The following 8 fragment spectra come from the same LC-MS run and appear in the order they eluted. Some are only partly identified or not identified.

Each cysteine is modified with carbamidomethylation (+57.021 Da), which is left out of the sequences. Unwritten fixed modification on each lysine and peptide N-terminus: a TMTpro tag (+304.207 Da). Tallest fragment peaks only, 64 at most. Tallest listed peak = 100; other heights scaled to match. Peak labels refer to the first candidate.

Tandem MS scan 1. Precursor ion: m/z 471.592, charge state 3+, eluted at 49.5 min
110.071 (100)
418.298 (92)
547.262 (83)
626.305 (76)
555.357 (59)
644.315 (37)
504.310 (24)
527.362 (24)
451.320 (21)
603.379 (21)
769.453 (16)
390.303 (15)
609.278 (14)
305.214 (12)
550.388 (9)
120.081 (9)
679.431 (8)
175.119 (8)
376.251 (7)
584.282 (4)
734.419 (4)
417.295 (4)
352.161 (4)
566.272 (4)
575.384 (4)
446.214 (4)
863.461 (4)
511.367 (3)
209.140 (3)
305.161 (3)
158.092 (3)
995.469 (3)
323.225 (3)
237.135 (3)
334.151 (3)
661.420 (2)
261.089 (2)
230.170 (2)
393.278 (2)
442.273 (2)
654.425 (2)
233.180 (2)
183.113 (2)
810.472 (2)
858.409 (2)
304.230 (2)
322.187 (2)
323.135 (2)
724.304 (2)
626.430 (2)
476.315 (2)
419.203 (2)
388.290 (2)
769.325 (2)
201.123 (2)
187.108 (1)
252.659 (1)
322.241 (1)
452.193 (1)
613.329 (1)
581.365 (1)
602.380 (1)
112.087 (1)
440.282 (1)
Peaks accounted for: 175.119 -> y1; 322.187 -> y2; 547.262 -> y4; 644.315 -> y5; 858.409 -> y7; 995.469 -> y8; 418.298 -> b1; 555.357 -> b2; 654.425 -> b3; 769.453 -> b4; 158.092 -> y1-NH3; 305.161 -> y2-NH3; 419.203 -> y3-NH3; 626.305 -> y5-H2O; 390.303 -> a1; 527.362 -> a2; 626.430 -> a3; 209.140 -> internal-HV-CO; 237.135 -> internal-HV; 323.135 -> internal-PE[Dehydrated]N; 352.161 -> internal-HVD; 110.071 -> imm. H; 112.087 -> imm. R-NH3; 120.081 -> imm. F; 305.214 -> tag ion
Candidate peptides:
- LHVDPE[Dehydrated]NFR, probable, 90%

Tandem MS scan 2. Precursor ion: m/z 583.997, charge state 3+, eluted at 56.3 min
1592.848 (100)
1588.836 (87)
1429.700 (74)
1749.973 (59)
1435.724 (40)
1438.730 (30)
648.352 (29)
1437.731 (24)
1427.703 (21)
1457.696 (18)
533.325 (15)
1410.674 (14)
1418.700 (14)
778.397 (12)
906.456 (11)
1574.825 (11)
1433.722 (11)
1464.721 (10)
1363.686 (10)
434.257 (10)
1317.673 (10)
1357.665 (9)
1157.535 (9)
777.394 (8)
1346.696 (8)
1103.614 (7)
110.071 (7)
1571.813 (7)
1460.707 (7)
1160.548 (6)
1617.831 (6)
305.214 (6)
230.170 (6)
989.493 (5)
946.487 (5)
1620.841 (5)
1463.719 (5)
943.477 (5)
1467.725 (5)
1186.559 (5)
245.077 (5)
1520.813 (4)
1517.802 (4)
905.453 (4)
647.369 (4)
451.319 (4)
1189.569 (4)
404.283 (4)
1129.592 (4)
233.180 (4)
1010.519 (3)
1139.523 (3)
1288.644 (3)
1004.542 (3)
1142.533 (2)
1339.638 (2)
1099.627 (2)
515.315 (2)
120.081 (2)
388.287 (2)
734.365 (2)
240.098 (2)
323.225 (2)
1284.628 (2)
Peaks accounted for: -
Candidate peptides: not identified

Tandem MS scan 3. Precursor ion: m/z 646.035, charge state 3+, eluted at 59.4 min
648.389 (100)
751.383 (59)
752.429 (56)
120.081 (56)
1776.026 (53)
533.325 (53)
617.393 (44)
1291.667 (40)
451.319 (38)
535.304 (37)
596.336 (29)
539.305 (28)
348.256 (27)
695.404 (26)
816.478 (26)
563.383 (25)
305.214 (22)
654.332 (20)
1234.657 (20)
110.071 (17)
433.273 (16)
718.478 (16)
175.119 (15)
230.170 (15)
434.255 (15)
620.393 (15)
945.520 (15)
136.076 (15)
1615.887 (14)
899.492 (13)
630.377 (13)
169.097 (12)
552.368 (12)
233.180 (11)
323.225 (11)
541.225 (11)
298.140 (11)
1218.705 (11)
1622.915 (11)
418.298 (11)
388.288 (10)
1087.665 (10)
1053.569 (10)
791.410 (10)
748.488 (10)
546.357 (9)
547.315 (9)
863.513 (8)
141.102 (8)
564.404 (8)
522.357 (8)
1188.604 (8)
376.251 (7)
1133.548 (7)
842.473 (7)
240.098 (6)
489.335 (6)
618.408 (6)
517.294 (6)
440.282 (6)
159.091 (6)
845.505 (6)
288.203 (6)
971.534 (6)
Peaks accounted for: 451.319 -> y1; 552.368 -> y2; 748.488 -> y4; 863.513 -> y5; 596.336 -> y8²⁺; 434.255 -> b1; 535.304 -> b2; 648.389 -> b3; 816.478 -> b5; 945.520 -> b6; 1188.604 -> b8; 617.393 -> y3-H2O; 845.505 -> y5-H2O; 517.294 -> b2-H2O; 630.377 -> b3-H2O; 620.393 -> a3; 298.140 -> internal-PAE; 541.225 -> internal-PAEQD; 305.214 -> tag ion
Candidate peptides:
- ETLPAEQDLT[Dehydrated]TK, probable, 85%

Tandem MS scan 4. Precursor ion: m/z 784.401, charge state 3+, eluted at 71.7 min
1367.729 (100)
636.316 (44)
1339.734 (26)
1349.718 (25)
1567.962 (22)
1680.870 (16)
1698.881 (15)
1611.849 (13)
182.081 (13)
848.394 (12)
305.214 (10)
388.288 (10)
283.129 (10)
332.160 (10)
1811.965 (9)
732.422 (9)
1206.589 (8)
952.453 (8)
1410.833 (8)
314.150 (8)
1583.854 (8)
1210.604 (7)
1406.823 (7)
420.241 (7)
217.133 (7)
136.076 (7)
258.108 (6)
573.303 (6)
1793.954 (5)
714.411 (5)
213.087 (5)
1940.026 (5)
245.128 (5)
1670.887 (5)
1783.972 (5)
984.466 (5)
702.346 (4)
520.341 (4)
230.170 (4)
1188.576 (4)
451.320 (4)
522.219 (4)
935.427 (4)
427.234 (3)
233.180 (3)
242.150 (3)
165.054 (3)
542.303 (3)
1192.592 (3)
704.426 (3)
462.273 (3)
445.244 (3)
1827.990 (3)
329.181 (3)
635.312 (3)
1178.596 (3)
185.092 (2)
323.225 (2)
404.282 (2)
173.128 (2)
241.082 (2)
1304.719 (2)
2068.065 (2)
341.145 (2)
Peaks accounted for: 182.081 -> y1; 283.129 -> y2; 984.466 -> y8; 420.241 -> b1; 636.316 -> b3; 848.394 -> b5; 935.427 -> b6; 1367.729 -> b7; 1611.849 -> b9; 1698.881 -> b10; 1811.965 -> b11; 1940.026 -> b12; 522.219 -> y4-H2O; 1349.718 -> b7-H2O; 1680.870 -> b10-H2O; 1793.954 -> b11-H2O; 1339.734 -> a7; 1583.854 -> a9; 1670.887 -> a10; 1783.972 -> a11; 185.092 -> internal-DP-CO; 213.087 -> internal-DP; 217.133 -> internal-PF-CO; 242.150 -> internal-LQ; 245.128 -> internal-PF; 258.108 -> internal-QE; 314.150 -> internal-PFS-H2O; 329.181 -> internal-SLQ; 332.160 -> internal-PFS; 445.244 -> internal-PFSL; 520.341 -> internal-SK; 573.303 -> internal-PFSLQ; 702.346 -> internal-PFSLQE; 732.422 -> internal-PDSK; 136.076 -> imm. Y; 305.214 -> tag ion
Candidate peptides:
- DTDPDSKPFSLQETY, secure, 99%

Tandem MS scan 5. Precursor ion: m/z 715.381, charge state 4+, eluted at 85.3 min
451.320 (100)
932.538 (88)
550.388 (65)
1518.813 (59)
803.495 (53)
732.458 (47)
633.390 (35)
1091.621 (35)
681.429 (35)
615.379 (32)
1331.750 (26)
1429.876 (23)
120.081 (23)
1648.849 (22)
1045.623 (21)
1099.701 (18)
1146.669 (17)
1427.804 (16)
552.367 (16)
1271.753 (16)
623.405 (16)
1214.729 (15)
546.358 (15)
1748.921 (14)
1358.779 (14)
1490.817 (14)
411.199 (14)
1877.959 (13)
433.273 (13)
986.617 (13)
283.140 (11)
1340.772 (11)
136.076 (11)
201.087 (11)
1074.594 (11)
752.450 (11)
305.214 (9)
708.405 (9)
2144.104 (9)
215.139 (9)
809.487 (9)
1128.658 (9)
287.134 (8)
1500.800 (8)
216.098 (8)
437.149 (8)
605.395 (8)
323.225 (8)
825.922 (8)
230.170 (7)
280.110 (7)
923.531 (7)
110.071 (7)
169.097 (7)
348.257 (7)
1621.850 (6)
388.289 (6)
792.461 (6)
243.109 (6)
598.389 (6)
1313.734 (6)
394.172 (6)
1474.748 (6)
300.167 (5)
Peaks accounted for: 451.320 -> y1; 550.388 -> y2; 681.429 -> y3; 809.487 -> y4; 923.531 -> y5; 1091.621 -> y7; 433.273 -> b1; 546.358 -> b2; 633.390 -> b3; 732.458 -> b4; 803.495 -> b5; 932.538 -> b6; 1045.623 -> b7; 1146.669 -> b8; 1331.750 -> b10; 792.461 -> y4-NH3; 1074.594 -> y7-NH3; 615.379 -> b3-H2O; 1128.658 -> b8-H2O; 1313.734 -> b10-H2O; 1474.748 -> b11-NH3; 605.395 -> a3; 169.097 -> internal-PA; 201.087 -> internal-AE; 215.139 -> internal-IT; 216.098 -> internal-TN; 243.109 -> internal-NQ; 283.140 -> internal-PAN; 287.134 -> internal-TNA; 411.199 -> internal-PANQ; 437.149 -> internal-CFE; 120.081 -> imm. F; 305.214 -> tag ion
Candidate peptides:
- QLSVAEITNACFEPANQMVK, secure, 99%

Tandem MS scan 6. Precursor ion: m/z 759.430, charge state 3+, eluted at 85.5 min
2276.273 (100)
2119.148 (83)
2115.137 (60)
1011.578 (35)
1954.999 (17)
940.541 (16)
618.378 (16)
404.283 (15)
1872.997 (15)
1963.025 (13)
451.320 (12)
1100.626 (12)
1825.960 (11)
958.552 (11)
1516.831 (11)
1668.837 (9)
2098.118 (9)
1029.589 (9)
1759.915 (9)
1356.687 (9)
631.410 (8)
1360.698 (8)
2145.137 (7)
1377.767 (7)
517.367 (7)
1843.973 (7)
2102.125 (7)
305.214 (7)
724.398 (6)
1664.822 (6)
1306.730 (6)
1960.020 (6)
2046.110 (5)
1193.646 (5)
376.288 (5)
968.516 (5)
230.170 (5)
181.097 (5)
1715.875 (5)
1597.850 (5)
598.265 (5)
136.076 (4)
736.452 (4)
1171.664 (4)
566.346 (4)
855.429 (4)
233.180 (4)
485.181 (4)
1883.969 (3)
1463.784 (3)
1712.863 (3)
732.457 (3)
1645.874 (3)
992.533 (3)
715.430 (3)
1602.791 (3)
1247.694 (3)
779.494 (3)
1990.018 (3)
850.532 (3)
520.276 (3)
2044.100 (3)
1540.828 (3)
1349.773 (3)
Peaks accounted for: -
Candidate peptides: no peptide assigned

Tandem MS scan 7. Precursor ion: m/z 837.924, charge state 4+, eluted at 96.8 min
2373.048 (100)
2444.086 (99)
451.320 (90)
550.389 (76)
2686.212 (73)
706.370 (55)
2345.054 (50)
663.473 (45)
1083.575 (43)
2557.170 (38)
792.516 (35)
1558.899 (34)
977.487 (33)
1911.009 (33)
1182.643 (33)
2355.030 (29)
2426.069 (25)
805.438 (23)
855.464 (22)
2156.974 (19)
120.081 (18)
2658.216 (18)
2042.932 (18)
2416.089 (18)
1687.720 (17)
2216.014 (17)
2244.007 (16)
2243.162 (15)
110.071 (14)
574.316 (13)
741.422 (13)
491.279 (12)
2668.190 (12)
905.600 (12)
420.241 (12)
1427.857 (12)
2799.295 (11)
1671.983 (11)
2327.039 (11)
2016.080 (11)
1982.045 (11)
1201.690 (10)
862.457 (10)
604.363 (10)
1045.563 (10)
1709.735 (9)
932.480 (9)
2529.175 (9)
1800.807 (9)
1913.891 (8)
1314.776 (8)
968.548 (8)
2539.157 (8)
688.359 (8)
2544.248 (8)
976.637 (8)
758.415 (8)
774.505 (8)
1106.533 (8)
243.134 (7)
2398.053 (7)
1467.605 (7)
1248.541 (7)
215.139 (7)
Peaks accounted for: -
Candidate peptides: no reliable match

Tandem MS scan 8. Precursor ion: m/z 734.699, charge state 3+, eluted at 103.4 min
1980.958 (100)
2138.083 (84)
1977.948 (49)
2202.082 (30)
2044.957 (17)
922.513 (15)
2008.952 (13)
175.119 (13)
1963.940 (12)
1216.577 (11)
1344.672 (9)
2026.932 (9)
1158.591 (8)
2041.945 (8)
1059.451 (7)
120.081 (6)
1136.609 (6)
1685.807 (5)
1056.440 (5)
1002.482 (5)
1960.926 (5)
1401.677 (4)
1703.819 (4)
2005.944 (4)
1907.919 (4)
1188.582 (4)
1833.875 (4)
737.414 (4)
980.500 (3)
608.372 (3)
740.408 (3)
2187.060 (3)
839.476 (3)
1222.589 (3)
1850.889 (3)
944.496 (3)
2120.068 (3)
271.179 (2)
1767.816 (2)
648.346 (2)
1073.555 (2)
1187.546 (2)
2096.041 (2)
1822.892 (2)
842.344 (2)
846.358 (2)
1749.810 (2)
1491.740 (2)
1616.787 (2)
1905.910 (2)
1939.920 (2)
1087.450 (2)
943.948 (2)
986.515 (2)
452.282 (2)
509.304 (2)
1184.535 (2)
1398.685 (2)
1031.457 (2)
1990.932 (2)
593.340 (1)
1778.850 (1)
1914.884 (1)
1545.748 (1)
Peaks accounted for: 175.119 -> y1; 593.340 -> y5; 740.408 -> y6; 839.476 -> y7; 986.515 -> y8; 452.282 -> b1; 509.304 -> b2; 608.372 -> b3; 737.414 -> b4; 1002.482 -> b6; 1216.577 -> b8; 1767.816 -> b13; 1914.884 -> b14; 271.179 -> y2-NH3; 922.513 -> y8-CH4SO; 1136.609 -> y10-CH4SO; 1401.677 -> y12-CH4SO; 1398.685 -> b10-CH4SO; 1545.748 -> b11-CH4SO; 1616.787 -> b12-CH4SO; 1703.819 -> b13-CH4SO; 1749.810 -> b13-H2O; 1850.889 -> b14-CH4SO; 1188.582 -> a8; 2202.082 -> precursor; 120.081 -> imm. F
Candidate peptides:
- FGVEQDVDM[Oxidation]VFASFIR with a sodium ion in place of a proton (+21.982 Da); the site is not settled, uncertain, 40%

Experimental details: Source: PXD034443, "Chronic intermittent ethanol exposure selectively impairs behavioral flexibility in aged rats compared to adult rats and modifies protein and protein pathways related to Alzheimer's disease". Organism: Rattus norvegicus. Conditions of this sample: material: hippocampus; time: aged (70 weeks old at start); tmt mix: ethanol gavage and water gavage rats; fraction: 17. Protein cleavage by trypsin. The experiment used Q Exactive HF as its mass spectrometer.